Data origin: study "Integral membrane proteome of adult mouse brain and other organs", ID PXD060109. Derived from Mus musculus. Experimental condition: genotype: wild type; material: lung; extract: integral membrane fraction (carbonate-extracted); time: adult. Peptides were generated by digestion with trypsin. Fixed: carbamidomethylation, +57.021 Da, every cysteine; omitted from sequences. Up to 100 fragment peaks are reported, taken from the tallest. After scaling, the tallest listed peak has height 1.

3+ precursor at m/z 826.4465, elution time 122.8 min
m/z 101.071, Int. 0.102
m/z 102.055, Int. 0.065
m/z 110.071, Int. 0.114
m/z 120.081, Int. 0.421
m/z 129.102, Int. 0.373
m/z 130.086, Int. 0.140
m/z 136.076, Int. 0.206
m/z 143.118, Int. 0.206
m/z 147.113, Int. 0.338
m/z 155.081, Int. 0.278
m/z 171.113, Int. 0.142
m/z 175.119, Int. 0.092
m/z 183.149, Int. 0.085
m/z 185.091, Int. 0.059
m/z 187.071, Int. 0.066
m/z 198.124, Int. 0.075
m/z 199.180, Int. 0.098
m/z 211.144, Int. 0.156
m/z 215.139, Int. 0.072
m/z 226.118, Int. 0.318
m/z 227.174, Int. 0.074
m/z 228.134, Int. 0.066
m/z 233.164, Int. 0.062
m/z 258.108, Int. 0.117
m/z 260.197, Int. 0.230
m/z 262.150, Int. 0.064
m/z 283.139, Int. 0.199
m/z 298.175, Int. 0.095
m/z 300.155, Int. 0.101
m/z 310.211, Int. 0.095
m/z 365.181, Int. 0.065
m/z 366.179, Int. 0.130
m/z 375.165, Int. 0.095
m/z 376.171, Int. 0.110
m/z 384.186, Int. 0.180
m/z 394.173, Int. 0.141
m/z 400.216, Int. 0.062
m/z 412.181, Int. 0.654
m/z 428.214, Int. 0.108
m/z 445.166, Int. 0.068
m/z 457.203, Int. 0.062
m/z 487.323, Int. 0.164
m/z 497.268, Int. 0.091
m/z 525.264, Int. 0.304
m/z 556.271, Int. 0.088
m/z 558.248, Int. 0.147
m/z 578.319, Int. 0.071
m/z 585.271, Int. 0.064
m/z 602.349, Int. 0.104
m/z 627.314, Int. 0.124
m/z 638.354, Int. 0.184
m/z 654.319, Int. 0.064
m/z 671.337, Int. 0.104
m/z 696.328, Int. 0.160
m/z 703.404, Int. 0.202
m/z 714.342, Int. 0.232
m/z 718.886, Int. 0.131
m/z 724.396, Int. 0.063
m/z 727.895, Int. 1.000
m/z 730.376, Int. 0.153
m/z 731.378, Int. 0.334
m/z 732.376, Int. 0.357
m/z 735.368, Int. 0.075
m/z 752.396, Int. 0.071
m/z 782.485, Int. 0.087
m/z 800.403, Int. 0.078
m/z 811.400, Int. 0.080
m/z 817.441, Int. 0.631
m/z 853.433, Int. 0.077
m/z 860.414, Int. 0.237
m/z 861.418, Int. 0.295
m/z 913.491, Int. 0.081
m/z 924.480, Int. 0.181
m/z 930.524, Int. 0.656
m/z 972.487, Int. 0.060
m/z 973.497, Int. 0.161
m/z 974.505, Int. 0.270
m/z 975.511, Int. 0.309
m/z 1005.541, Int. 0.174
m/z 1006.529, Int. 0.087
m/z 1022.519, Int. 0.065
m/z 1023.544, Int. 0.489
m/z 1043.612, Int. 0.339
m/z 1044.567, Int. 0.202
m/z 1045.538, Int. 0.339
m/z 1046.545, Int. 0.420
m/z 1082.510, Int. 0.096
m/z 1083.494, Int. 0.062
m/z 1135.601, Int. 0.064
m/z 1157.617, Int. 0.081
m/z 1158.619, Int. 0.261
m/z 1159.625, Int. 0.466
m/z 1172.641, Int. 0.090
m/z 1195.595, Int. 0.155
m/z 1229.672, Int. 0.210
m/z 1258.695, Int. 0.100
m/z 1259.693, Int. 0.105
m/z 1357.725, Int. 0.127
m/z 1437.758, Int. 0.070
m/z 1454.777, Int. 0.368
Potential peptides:
  GIEGAQASPLVPGAGEIINTDNIIK (prob. 99%)
Formula: C108H181N29O37 | Theoretical neutral mass: 2476.3173 Da | Share of listed intensity explained: 59% | Cleavages seen: 20 of 24 | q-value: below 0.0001 | Species: Mus musculus
Peak identities: 147.113 -> y1+, 260.197 -> y2+, 487.323 -> y4+, 602.349 -> y5+, 703.404 -> y6+, 817.441 -> y7+, 930.524 -> y8+, 1043.612 -> y9+, 1172.641 -> y10+, 1229.672 -> y11+, 1357.725 -> y13+, 1454.777 -> y14+, 727.895 -> y14++, 171.113 -> b2+, 300.155 -> b3+, 428.214 -> b5+, 556.271 -> b6+, 627.314 -> b7+, 714.342 -> b8+, 811.400 -> b9+, 924.480 -> b10+, 1023.544 -> b11+, 129.102 -> y1-H2O+, 130.086 -> y1-NH3+, 400.216 -> y7-H2O++, 913.491 -> y8-NH3+, 578.319 -> y10-NH3++, 1437.758 -> y14-NH3+, 718.886 -> y14-H2O++, 696.328 -> b8-H2O+, 1005.541 -> b11-H2O+, 1006.529 -> b11-NH3+, 143.118 -> a2+, 155.081 -> internal PG, 183.149 -> internal PL-CO, 185.091 -> internal SP, 187.071 -> internal EG, 199.180 -> internal II-CO, 211.144 -> internal PL, 226.118 -> internal PGA, 227.174 -> internal II, 228.134 -> internal IN, 258.108 -> internal EGA, 283.139 -> internal PGAG, 298.175 -> internal SPL, 310.211 -> internal PLV, 384.186 -> internal QASP, 412.181 -> internal PGAGE, 445.166 -> internal NTDN, 525.264 -> internal PGAGEI, 101.071 -> Imm-Q, 102.055 -> Imm-E